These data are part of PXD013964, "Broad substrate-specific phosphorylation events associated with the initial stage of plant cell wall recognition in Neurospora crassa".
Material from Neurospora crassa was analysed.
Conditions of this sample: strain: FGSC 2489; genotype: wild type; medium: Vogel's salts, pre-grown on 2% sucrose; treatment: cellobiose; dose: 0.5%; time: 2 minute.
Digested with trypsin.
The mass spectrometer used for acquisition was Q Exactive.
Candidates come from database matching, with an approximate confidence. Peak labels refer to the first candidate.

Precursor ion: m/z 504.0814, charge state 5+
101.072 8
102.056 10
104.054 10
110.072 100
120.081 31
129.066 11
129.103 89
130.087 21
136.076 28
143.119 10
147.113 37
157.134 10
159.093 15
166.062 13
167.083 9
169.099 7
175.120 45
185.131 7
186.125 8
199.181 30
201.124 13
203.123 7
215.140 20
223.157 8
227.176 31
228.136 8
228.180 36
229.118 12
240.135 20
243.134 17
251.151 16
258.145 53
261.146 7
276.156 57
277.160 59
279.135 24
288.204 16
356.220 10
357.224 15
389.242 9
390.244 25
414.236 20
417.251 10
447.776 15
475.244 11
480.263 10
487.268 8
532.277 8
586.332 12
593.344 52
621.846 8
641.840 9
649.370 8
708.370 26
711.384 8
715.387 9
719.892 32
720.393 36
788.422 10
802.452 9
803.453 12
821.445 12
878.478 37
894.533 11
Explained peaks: no assignments
Call: no peptide assigned